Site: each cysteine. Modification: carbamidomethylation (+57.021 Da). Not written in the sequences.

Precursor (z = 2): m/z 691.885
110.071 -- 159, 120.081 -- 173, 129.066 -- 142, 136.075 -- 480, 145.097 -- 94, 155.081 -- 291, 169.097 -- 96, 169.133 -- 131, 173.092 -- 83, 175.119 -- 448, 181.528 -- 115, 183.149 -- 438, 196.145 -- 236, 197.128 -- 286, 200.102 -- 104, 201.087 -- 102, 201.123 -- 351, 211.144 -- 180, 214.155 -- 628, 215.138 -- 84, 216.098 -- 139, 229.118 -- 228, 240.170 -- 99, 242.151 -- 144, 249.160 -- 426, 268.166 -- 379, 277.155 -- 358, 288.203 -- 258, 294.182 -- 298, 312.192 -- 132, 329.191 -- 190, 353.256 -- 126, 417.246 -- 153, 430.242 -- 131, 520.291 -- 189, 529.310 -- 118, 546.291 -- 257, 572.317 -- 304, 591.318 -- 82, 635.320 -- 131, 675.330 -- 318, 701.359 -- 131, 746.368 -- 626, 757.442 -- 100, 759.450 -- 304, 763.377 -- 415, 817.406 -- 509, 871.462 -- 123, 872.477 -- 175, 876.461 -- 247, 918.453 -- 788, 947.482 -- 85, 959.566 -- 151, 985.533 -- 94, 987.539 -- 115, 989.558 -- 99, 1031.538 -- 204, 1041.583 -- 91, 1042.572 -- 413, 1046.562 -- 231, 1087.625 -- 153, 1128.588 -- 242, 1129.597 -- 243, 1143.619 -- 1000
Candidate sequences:
1) DLIGIDNLVTPGR - fairly confident
Modifications: none; Chemical formula: C60H103N17O20; Explained intensity: 10%; Bonds covered: 6 of 12; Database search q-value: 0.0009; Measured neutral mass: 1381.755 Da
Interpreted peaks: y1 = 175.119 | a2 = 201.123 | b2 = 229.118 | y3 = 329.191 | y4 = 430.242 | y5 = 529.310 | y8 = 871.462
Looks chimeric with: YLLSQSSPAPLTAAEEELR, charge 3, m/z 692.36; its peaks: b2 = 277.155 | y2 = 288.203 | y3 = 417.246 | y4 = 546.291 | y5 = 675.330 | y6 = 746.368 | y7 = 817.406 | y8 = 918.453 | b9 = 947.482 | y9 = 1031.538 | y10 = 1128.588

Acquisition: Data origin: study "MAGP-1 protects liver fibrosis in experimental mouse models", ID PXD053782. The analysed material came from Mus musculus. Sample conditions: material: liver extracellular matrix scaffold; genotype: wild type (Mfap2+/+ littermate); treatment: carbon tetrachloride (CCl4) injection; time: 8 weeks of CCl4; extract: decellularized insoluble matrix, in-solution digest. Proteins were digested with trypsin. Measured on LTQ Orbitrap Elite (HCD).